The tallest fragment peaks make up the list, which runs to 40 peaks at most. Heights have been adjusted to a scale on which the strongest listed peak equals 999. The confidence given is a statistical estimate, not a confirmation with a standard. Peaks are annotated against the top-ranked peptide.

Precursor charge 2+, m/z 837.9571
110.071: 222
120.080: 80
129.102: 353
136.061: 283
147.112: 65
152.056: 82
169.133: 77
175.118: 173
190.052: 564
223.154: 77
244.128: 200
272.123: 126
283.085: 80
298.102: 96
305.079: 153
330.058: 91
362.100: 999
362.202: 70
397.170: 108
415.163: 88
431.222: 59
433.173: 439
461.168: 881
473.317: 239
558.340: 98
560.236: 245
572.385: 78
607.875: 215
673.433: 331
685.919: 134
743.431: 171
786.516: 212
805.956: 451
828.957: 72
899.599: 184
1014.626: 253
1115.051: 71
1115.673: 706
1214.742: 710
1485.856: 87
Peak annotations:
y(1)	175.118
y(4)	473.317
y(5)	572.385
y(6)	673.433
y(7)	786.516
y(8)	899.599
y(9)	1014.626
y(10)	1115.673
y(10)++	558.340
y(11)	1214.742
y(11)++	607.875
y(13)++	685.919
y(14)	1485.856
y(14)++	743.431
b(1)	190.052
b(2)	305.079
b(3)	362.100
b(4)	461.168
b(5)	560.236
b(3)-CH4SO	298.102
b(4)-CH4SO	397.170
a(4)	433.173
p-CH4SO++	805.956
p-H2O++	828.957
DGV internal	272.123
Proposed sequence: [Acetyl]-M[Oxidation]DGVVTDLITVGLKR, probability 99%
Chemical formula: C72H127N19O24S; Mass error: -1.5 ppm; Matched intensity: 80%; Bond coverage: 12 of 14; Source protein: Polypyrimidine tract-binding protein 3 (PTBP3, O95758); Position in protein: 1-15; Observed mass: 1673.900 Da; Order not fixed by the main ion series: G12-K14

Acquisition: The specimen is from Homo sapiens. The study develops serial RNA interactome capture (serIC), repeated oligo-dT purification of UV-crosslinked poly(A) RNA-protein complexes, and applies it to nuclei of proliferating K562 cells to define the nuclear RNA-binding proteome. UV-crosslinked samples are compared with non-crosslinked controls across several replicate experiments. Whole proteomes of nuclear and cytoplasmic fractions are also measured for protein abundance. Cleavage enzyme: trypsin. Method used for fragmentation: HCD.